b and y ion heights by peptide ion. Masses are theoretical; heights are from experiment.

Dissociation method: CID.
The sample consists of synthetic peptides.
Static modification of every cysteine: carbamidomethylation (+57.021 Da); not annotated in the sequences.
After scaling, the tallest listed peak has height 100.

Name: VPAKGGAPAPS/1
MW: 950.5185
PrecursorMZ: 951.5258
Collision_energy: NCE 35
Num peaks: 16
268.1656 1 b3+
274.1397 1 y3+
371.1925 3 y4+
396.2605 7 b4+
442.2296 1 y5+
453.2820 5 b5+
499.2511 1 y6+
510.3035 5 b6+
556.2725 3 y7+
581.3406 100 b7+
678.3933 5 b8+
684.3675 25 y8+
749.4304 93 b9+
755.4046 16 y9+
846.4832 7 b10+
852.4574 10 y10+

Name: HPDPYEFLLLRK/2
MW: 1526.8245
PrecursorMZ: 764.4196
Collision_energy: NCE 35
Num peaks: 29
235.1190 31 b2+
303.2139 2 y2+
350.1459 19 b3+
370.1559 1 b6++
395.2709 1 y6++
416.2980 3 y3+
447.1987 1 b4+
500.2322 2 b8++
529.3820 3 y4+
541.3239 2 y8++
589.8502 20 y9++
610.2620 1 b5+
613.3162 3 b10++
642.4661 3 y5+
647.3637 14 y10++
691.3668 51 b11++
695.8901 100 y11++
739.3046 5 b6+
789.5345 9 y6+
886.3730 1 b7+
918.5771 2 y7+
999.4570 2 b8+
1081.6405 2 y8+
1112.5411 2 b9+
1178.6932 98 y9+
1225.6252 1 b10+
1293.7201 61 y10+
1381.7263 1 b11+
1390.7729 8 y11+

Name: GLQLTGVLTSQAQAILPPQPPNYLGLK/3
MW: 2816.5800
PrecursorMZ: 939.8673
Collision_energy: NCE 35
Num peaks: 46
297.1865 1 y5++
299.1714 1 b3+
317.2183 1 y3+
354.2080 1 y6++
412.2554 1 b4+
430.3024 1 y4+
451.2607 2 y8++
513.3031 1 b5+
515.2900 1 y9++
563.8164 1 y10++
570.3246 1 b6+
593.3657 1 y5+
612.3428 100 y11++
668.8848 18 y12++
669.3930 18 b7+
707.4086 1 y6+
725.4268 1 y13++
760.9454 2 y14++
782.4771 6 b8+
804.4614 4 y7+
860.4932 3 y16++
883.5247 8 b9+
901.5142 17 y8+
924.5225 6 y17++
968.0386 5 y18++
970.5568 2 b10+
1029.5728 1 y9+
1075.1044 5 y20++
1098.6154 3 b11+
1124.6387 2 y21++
1126.6255 5 y10+
1153.1494 3 y22++
1169.6525 2 b12+
1203.6732 2 y23++
1223.6783 54 y11+
1260.2152 1 y24++
1297.7111 2 b13+
1336.7623 4 y12+
1368.7482 4 b14+
1380.7865 1 y26++
1449.8464 1 y13+
1481.8323 5 b15+
1520.8835 1 y14+
1594.9163 34 b16+
1719.9792 1 y16+
1917.0804 1 b19+

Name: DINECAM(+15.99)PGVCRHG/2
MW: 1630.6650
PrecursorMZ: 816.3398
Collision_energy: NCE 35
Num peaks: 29
229.1183 1 b2+
343.1612 4 b3+
369.1993 5 y3+
391.6899 1 y7++
465.2076 2 y8++
472.2038 4 b4+
529.2300 24 y4+
580.7415 8 y10++
628.2984 6 y5+
632.2344 4 b5+
645.2628 9 y11++
685.3198 9 y6+
702.2843 25 y12++
703.2715 11 b6+
710.2943 4 b12++
758.8263 30 y13++
778.8238 28 b13++
782.3726 100 y7+
850.3069 12 b7+
929.4080 10 y8+
947.3597 1 b8+
1000.4451 12 y9+
1004.3812 2 b9+
1103.4496 5 b10+
1160.4758 11 y10+
1263.4802 2 b11+
1289.5184 2 y11+
1403.5613 1 y12+
1419.5814 3 b12+

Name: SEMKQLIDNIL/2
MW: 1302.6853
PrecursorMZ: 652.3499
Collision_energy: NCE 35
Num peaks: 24
217.0819 1 b2+
245.1860 3 y2+
348.1224 1 b3+
359.1836 4 b6++
359.2289 4 y3+
415.7257 1 b7++
473.2391 2 b8++
474.2558 11 y4+
476.2173 3 b4+
478.7924 1 y8++
530.2606 26 b9++
544.3126 6 y9++
586.8026 100 b10++
587.3399 40 y5+
604.2759 5 b5+
700.4240 1 y6+
717.3600 12 b6+
828.4825 2 y7+
830.4440 30 b7+
945.4710 6 b8+
956.5775 2 y8+
1059.5139 12 b9+
1087.6180 2 y9+
1172.5980 2 b10+

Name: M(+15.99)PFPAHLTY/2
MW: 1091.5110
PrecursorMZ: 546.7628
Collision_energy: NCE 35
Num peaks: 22
182.0812 17 y1+
245.0954 15 b2+
267.1396 1 y4++
283.1288 30 y2+
302.6581 1 y5++
349.1600 14 b6++
351.1845 2 y6++
392.1638 28 b3+
396.2129 6 y3+
405.7020 26 b7++
424.7187 21 y7++
456.2258 100 b8++
473.2451 5 y8++
533.2719 5 y4+
560.2537 3 b5+
604.3090 1 y5+
697.3126 18 b6+
701.3617 46 y6+
810.3967 34 b7+
848.4301 20 y7+
911.4444 16 b8+
945.4828 5 y8+